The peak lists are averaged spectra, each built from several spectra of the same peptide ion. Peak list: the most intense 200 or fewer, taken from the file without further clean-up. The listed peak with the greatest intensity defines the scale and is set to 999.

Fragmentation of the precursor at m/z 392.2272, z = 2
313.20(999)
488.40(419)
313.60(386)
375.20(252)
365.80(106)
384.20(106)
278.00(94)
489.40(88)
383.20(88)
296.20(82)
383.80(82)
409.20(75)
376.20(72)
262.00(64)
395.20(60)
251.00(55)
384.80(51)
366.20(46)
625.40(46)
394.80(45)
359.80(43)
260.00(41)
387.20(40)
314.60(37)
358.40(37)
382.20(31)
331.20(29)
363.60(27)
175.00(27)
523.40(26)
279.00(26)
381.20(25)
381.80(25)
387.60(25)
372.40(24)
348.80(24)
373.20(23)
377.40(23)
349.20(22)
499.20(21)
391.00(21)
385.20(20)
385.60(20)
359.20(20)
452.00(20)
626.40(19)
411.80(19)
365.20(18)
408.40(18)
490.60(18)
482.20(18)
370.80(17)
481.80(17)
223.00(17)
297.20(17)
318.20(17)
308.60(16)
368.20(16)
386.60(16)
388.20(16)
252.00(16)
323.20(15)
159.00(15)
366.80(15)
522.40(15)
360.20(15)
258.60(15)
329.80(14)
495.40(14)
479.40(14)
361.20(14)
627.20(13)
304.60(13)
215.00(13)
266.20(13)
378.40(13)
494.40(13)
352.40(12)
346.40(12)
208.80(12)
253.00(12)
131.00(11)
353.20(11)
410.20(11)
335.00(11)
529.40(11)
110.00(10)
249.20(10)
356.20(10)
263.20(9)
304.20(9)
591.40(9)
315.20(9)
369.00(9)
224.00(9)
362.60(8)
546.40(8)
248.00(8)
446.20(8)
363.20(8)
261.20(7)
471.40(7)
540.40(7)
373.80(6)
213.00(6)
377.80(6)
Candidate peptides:
1. SAHLISR (prob. 99%)
Mods: none
Formula: C33H58N12O10
Calculated mass: 782.4399 Da
Intensity explained: 51%
Bond coverage: 3 of 6
Order not fixed by the main ion series: S1-A2, I5-R7
Ion assignments:
278.00  b3-H2O
296.20  b3
313.20  y5^2
375.20  y3
376.20  y3 13C
381.20  a4
383.20  parent-H2O^2
384.20  parent-NH3^2
409.20  b4
410.20  b4 13C
488.40  y4
489.40  y4 13C
625.40  y5
626.40  y5 13C

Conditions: The sample is from Danio rerio. The peptide ions were fragmented by CID. Expect fragment mass errors of up to 0.5 m/z.